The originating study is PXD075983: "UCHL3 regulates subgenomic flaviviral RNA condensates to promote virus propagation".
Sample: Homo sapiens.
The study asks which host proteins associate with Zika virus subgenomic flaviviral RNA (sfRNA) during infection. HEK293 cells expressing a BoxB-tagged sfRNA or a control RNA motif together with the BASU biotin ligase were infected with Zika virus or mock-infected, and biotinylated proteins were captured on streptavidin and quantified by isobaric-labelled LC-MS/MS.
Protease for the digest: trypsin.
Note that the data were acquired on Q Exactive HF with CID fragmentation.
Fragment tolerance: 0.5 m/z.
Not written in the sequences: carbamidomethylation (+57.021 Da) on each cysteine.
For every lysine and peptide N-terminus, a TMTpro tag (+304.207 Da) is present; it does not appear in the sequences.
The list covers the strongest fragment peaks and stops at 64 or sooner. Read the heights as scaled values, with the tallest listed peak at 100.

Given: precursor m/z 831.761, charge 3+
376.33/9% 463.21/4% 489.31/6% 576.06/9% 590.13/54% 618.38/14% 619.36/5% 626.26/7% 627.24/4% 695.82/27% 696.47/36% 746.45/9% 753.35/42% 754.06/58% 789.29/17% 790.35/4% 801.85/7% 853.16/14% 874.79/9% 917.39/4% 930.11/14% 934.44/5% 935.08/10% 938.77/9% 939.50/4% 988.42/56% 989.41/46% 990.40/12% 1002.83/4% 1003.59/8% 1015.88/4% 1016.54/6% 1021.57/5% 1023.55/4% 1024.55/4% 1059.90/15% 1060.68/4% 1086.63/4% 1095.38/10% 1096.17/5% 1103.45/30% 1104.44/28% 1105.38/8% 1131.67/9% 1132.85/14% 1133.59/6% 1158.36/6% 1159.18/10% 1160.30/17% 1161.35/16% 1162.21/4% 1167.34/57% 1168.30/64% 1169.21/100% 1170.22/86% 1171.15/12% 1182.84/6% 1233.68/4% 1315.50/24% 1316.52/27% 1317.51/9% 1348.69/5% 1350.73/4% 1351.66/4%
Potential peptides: {"ALEQKPDDAQYYCQR": "99%"}
Modified residues: only the fixed ones | Formula: C96[13C]14H171N25[15N]4O34S | Theoretical neutral mass: 2492.2615 Da | Share of listed intensity explained: 34% | Bonds covered: 12 of 14 | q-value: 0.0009 | Protein: Protein SGT1 homolog (SUGT1, Q9Y2Z0) | Protein's organism: Homo sapiens | Neutral mass: 2492.261 Da | Order not fixed by the main ion series: P6-D7, C13-Q14
Peak assignments: 376.33 b1+, 463.21 y3+, 489.31 b2+, 590.13 b5++, 618.38 b3+, 619.36 b3+ 13C, 626.26 y4+, 627.24 y4+ 13C, 695.82 b7++, 746.45 b4+, 753.35 b8++, 789.29 y5+, 790.35 y5+ 13C, 853.16 b10++, 874.79 y11++, 917.39 y6+, 934.44 b11++, 938.77 y12++, 988.42 y7+, 1059.90 y14++, 1103.45 y8+, 1160.30 b14++, 1315.50 y10+